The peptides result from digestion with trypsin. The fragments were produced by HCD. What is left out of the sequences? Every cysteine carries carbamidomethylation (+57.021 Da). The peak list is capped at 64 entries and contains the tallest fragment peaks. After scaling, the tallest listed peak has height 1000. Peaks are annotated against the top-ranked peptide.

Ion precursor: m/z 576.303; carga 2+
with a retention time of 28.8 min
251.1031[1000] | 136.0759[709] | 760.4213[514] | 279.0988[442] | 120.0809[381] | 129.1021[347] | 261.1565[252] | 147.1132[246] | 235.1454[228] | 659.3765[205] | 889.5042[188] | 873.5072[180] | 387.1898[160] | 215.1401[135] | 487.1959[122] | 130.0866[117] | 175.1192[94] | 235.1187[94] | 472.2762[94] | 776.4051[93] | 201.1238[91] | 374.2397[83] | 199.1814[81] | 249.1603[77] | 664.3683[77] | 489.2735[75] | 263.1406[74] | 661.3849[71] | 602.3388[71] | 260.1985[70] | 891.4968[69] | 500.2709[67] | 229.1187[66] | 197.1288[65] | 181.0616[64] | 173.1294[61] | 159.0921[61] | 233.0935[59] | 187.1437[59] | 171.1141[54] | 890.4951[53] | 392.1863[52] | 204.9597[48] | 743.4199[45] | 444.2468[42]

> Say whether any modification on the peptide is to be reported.
No reportable modification.

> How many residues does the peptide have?
Residues: 10.

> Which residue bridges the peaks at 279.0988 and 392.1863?
Subtraction gives 113.0875, which matches the residue mass of leucine or isoleucine (L/I) (113.0841).

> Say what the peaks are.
{"y1 +K": 147.11, "y2 +N": 261.16, "y3 +I": 374.24, "y4 +D": 489.27, "y6 +GL": 659.38, "y7 +T": 760.42, "y8 +I": 873.51, "b2 +DY": 279.10, "b3 +I": 392.19, "y1-H2O": 129.10, "y1-NH3": 130.09, "a2": 251.10, "internal GL": 171.11, "internal IT-CO": 187.14, "internal IT-H2O": 197.13, "internal LD-CO": 201.12, "internal IT": 215.14, "internal LD": 229.12, "internal TGLD": 387.19, "immonium Y": 136.08}

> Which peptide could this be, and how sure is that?
1) DYITGLDINK [very high, 99%]

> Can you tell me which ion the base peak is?
m/z 251.1031 represents a2, namely the first 2 residues (DY), charge 1+, minus CO.

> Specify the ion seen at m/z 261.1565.
What appears at m/z 261.1565 is y2, namely the last 2 residues (NK), charge 1+.

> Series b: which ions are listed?
b2 and b3.

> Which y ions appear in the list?
y1, y2, y3, y4, y6, y7 and y8.